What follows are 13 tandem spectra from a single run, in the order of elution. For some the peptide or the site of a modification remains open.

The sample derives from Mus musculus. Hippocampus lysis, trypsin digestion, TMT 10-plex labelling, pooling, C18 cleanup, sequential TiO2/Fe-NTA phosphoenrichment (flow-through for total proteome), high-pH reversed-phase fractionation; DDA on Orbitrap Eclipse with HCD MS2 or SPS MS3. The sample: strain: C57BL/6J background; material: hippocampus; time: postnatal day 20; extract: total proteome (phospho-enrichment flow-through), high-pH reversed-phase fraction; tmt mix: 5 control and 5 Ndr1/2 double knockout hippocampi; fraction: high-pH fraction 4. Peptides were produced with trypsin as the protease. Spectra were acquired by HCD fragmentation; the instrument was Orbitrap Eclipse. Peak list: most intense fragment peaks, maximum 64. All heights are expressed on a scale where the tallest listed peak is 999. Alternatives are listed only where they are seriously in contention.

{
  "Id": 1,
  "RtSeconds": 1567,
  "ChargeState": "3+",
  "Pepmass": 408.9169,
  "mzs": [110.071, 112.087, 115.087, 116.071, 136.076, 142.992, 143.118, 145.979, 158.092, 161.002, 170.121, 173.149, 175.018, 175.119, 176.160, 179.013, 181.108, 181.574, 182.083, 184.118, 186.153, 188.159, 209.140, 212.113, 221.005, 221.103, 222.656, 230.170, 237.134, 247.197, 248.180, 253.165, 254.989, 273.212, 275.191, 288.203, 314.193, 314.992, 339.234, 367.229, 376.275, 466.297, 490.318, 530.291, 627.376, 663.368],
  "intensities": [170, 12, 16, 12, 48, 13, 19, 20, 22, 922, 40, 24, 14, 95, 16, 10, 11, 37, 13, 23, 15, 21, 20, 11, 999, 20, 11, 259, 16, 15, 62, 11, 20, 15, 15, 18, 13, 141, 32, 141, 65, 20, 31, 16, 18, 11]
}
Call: none found

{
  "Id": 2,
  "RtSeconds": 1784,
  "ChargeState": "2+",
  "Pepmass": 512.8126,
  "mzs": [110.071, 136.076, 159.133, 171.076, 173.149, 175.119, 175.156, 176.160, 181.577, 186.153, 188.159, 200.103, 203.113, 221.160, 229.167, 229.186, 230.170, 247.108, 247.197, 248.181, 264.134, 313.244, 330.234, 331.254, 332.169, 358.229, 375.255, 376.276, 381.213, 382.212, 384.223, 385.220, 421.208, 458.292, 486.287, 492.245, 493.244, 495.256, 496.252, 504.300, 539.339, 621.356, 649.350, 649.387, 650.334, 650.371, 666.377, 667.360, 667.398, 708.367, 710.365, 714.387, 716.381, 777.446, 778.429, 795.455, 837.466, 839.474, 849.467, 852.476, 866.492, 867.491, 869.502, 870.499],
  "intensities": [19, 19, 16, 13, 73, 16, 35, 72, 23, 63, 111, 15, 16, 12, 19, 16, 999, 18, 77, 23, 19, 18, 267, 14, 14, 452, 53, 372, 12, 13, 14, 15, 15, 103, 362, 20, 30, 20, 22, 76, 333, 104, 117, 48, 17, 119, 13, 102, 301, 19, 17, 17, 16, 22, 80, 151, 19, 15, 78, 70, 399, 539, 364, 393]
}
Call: none found

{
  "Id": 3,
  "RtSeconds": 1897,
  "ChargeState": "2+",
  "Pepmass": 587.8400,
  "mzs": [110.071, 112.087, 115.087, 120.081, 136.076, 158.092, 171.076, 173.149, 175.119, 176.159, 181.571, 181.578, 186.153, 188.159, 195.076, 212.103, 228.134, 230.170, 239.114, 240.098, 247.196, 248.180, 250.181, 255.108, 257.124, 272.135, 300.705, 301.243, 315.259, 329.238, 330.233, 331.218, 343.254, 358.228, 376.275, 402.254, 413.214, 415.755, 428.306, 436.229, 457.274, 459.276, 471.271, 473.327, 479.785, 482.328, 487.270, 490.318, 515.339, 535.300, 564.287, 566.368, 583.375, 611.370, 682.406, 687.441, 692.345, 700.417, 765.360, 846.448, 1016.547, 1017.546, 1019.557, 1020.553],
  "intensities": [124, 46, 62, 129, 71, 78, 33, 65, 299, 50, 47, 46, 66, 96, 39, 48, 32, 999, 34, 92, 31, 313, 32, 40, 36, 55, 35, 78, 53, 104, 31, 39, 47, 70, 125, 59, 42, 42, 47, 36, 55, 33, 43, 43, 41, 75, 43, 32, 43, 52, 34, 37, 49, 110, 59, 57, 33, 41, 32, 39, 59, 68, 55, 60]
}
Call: [TMT6plex]-TALQGATQR
Assignment confidence: 0.55
Peak identities: [(112.09, "imm. R-NH3"), (158.09, "y_1-NH3"), (175.12, "y_1"), (230.17, "intact tag"), (331.22, "b_1"), (402.25, "b_2"), (515.34, "b_3"), (682.41, "b_5-H2O"), (700.42, "b_5")]

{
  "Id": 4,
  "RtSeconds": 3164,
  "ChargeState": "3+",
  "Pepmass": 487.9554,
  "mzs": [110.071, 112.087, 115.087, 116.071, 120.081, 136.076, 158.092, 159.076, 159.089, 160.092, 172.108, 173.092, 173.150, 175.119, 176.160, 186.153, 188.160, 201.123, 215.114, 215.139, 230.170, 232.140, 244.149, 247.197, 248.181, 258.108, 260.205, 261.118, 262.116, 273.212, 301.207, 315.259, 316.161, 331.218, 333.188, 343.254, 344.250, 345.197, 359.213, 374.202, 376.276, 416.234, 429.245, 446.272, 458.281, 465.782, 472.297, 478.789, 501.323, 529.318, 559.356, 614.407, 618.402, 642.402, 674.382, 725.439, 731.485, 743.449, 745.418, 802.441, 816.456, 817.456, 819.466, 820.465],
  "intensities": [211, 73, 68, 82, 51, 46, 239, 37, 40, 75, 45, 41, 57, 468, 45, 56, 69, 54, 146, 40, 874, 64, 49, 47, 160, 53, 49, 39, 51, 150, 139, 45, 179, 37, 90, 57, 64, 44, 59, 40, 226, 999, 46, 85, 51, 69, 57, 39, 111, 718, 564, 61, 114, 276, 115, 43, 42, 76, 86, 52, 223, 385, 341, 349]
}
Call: no reliable match
Several fragments fit a peptide of similar m/z: [TMT6plex]-ADIITGR/2 at m/z 487.79, with y_1 175.12, y_2 232.14, y_3 333.19, b_2 416.23, y_4 446.27, b_3 529.32, y_5 559.36, b_4 642.40, y_6 674.38, b_5 743.45

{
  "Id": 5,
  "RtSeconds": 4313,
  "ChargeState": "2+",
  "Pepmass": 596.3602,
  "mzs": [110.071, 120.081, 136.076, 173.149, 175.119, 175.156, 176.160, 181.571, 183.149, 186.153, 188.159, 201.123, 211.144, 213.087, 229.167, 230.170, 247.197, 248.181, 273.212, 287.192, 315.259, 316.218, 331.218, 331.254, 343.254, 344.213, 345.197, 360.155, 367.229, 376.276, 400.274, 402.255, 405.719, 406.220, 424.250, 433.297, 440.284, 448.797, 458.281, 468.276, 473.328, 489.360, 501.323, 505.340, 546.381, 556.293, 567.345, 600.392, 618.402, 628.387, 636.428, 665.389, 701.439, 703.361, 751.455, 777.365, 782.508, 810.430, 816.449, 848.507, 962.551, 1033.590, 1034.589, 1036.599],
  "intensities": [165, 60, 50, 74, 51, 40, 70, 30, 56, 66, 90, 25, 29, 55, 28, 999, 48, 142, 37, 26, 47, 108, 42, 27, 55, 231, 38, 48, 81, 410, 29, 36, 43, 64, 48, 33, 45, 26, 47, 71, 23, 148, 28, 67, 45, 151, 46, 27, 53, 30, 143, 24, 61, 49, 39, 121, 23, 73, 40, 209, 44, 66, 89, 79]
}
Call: [TMT6plex]-GGPDFLK[TMT6plex]
Assignment confidence: 0.30
Competing matches: [TMT6plex]-GGPFDLK[TMT6plex] 0.15
These differ by one swap of neighbours.
Peak identities, taking the likeliest candidate: [(120.08, "imm. F"), (230.17, "intact tag"), (287.19, "b_1"), (316.22, "a_2"), (344.21, "b_2"), (360.16, "int(PDF)"), (367.23, "y_4-H2O++"), (376.28, "y_1"), (489.36, "y_2"), (556.29, "b_4"), (636.43, "y_3"), (703.36, "b_5"), (751.46, "y_4"), (816.45, "b_6"), (848.51, "y_5")]

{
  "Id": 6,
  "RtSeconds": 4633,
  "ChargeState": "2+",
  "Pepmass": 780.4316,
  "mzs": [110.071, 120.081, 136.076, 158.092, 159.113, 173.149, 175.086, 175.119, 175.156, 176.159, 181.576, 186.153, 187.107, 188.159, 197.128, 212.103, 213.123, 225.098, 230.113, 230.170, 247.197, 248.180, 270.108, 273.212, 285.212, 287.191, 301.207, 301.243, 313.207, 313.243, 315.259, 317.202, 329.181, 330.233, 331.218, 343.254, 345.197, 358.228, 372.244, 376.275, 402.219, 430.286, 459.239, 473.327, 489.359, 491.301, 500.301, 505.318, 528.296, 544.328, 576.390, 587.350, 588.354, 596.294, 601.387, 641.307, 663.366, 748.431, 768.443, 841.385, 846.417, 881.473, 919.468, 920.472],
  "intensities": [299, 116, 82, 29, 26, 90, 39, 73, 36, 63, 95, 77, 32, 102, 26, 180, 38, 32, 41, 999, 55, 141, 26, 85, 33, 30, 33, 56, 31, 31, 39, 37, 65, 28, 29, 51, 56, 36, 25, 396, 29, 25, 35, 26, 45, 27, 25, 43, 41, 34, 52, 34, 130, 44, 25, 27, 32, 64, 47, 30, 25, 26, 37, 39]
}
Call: unassigned

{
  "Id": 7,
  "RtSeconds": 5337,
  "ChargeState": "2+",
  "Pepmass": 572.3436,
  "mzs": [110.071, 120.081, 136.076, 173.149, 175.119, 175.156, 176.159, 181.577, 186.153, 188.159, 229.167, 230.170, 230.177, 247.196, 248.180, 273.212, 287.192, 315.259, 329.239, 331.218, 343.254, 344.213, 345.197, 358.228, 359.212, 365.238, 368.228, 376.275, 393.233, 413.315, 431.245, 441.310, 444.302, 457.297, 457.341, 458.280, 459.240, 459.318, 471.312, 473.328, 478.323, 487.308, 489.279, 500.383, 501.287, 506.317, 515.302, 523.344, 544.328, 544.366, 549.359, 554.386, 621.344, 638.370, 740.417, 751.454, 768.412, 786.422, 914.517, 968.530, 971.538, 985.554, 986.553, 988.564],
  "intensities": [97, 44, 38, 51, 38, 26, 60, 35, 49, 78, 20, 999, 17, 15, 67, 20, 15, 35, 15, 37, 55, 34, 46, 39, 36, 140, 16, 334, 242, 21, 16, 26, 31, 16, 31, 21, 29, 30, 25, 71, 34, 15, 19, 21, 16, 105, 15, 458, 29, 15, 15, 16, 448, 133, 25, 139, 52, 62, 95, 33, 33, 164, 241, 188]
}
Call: no reliable match

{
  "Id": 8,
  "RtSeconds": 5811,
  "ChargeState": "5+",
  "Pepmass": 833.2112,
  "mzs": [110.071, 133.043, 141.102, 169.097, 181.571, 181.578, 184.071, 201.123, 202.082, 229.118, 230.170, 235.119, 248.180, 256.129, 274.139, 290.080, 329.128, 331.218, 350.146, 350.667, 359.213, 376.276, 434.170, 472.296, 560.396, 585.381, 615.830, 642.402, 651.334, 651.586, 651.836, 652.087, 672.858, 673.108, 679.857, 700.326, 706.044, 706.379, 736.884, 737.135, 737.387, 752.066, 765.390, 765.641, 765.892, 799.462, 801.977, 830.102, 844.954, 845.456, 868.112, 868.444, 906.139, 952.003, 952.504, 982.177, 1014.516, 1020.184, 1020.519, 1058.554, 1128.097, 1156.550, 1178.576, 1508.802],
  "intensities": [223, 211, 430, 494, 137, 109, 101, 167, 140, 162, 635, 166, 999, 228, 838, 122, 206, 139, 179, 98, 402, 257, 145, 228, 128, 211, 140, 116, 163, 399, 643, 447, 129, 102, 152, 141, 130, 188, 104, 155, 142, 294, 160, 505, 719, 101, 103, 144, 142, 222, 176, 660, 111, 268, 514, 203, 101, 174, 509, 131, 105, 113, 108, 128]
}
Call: unknown

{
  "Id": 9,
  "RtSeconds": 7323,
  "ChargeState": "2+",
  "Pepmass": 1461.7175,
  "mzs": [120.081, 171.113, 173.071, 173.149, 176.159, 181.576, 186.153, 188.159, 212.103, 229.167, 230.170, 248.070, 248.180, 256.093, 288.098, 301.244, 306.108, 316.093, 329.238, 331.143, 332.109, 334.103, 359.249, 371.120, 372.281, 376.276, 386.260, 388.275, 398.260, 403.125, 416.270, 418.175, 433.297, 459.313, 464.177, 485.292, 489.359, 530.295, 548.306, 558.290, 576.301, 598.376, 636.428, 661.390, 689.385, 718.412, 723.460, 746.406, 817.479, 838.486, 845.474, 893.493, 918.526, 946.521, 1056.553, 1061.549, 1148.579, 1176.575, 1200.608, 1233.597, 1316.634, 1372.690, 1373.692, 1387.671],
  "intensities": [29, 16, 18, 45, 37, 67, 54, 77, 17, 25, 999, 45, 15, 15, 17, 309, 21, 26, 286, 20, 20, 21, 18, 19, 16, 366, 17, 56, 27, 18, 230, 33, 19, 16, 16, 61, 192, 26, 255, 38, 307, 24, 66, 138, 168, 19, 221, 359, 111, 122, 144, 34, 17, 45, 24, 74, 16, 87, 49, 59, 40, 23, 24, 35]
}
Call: [TMT6plex]-VSLDPSPNFDC[Carbamidomethyl]HM[Oxidation]SRNM[Oxidation]PSLK[TMT6plex]
Assignment confidence: 0.40
Peak identities: [(120.08, "imm. F"), (230.17, "intact tag"), (301.24, "a_1"), (329.24, "b_1"), (359.25, "y_1-NH3"), (376.28, "y_1"), (388.28, "a_2"), (398.26, "b_2-H2O"), (416.27, "b_2"), (489.36, "y_2")]

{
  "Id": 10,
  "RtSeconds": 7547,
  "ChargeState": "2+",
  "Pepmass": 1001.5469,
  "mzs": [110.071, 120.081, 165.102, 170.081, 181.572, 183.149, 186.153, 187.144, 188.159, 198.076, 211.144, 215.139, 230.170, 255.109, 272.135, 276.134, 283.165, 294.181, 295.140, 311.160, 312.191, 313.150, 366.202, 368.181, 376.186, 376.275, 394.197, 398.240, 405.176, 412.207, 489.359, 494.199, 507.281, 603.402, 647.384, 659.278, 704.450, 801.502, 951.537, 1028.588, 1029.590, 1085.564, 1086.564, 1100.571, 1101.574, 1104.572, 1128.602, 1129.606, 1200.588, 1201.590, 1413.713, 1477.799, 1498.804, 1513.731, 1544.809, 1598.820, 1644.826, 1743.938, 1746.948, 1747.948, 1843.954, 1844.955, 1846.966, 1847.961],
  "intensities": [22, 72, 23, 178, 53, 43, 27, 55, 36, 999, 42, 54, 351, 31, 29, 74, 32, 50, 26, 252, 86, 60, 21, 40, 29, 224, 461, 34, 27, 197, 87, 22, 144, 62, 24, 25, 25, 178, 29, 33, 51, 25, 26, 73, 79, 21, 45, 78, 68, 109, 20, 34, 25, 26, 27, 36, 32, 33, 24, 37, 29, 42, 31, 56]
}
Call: not identified

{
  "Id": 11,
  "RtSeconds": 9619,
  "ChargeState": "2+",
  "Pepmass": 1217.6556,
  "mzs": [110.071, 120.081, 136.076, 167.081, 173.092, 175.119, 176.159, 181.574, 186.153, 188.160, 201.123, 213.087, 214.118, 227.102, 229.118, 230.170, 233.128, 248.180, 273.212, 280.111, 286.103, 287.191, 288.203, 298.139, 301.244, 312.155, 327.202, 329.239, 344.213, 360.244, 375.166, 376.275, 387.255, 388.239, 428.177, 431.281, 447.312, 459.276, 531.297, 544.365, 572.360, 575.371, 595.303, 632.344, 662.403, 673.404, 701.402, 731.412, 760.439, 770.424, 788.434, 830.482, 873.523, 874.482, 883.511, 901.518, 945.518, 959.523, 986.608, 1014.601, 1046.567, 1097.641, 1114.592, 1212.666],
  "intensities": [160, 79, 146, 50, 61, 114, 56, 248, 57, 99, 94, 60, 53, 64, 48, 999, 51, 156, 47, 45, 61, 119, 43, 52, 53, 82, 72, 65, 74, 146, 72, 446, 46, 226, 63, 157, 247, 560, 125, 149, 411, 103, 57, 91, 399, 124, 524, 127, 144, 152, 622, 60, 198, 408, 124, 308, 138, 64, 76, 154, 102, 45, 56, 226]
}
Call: unassigned
Several fragments fit a peptide of similar m/z: [TMT6plex]-GTALESLIM[Oxidation]DITAPDSQAK[TMT6plex]/2 at m/z 1218.16, with y_1 376.28, b_2 388.24, y_2 447.31, b_3 459.28, b_4 572.36, y_3 575.37, y_4 662.40, b_5 701.40, b_6 788.43, y_6 874.48, b_7 901.52, y_7 945.52, b_8 1014.60, y_8 1046.57

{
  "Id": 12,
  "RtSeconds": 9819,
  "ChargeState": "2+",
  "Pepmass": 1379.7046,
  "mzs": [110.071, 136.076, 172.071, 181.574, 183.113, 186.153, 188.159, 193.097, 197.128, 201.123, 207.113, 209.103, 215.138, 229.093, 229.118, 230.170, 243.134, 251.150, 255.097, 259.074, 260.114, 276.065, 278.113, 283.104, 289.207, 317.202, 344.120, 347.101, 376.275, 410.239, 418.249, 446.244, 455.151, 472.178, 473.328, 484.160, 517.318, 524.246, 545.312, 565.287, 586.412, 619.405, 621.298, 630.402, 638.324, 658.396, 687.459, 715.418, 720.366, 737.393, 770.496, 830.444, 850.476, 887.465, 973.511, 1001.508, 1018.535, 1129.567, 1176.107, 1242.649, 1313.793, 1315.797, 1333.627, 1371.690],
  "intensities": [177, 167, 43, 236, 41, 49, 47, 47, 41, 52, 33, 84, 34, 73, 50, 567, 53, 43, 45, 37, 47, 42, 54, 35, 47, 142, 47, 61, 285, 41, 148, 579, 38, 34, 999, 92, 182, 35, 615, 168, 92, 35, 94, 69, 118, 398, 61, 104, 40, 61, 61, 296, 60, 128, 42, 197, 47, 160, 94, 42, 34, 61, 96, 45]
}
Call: no peptide assigned

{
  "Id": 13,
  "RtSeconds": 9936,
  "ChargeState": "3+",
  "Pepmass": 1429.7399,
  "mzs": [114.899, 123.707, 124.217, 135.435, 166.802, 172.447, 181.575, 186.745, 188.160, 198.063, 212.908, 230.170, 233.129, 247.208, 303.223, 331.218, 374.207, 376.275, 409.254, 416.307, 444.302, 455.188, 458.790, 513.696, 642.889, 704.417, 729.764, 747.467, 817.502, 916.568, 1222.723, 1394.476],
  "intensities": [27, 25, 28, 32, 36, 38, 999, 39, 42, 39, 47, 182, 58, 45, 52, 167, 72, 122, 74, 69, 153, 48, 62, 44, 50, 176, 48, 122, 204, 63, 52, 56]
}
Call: no confident match